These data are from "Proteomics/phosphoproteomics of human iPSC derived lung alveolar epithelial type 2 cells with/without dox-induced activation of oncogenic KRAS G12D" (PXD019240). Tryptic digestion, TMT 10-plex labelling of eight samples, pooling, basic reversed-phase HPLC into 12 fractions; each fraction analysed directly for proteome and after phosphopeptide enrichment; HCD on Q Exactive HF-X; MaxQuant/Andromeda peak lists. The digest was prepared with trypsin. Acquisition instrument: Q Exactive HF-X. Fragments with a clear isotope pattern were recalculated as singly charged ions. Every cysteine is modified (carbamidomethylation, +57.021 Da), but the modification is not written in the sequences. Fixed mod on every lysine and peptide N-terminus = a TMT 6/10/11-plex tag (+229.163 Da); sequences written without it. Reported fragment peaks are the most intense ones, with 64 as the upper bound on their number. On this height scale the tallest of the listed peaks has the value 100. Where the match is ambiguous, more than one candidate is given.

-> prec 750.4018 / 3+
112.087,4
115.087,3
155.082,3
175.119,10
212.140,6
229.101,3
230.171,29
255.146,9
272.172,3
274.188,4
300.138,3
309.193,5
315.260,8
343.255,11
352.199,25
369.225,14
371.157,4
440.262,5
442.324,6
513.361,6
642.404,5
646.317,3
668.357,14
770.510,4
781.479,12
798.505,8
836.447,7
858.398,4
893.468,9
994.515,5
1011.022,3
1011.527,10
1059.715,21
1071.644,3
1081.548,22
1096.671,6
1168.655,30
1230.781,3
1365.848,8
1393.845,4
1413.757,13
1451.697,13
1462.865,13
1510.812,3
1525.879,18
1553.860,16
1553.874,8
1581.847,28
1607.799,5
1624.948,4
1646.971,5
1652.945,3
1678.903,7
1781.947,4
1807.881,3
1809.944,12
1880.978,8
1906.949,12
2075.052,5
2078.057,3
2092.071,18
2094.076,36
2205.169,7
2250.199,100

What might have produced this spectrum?
IVAERPGTN(deam)STGPAPMAPPR (0.98)

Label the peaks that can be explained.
[(1168.655, "b9"), (230.171, "cleaved tag"), (1581.847, "b14"), (352.199, "y3-17"), (1081.548, "y11"), (1553.860, "a14"), (668.357, "y6"), (369.225, "y3"), (1413.757, "b12"), (1451.697, "y15"), (1906.949, "y19"), (781.479, "b5-17"), (1809.944, "b16"), (343.255, "b1"), (175.119, "y1"), (255.146, "y2-17"), (893.468, "y9"), (798.505, "b5"), (315.260, "a1"), (1880.978, "b17"), (836.447, "y8"), (1678.903, "b15"), (442.324, "b2"), (513.361, "b3"), (440.262, "y4"), (642.404, "b4"), (994.515, "y10"), (1607.799, "y16"), (1781.947, "a16"), (371.157, "int(PGTN(deam))"), (112.087, "R-17 immonium"), (770.510, "a5"), (300.138, "int(APM)"), (229.101, "int(PM)"), (1510.812, "b13"), (1807.881, "y18"), (155.082, "int(PG)"), (272.172, "y2")]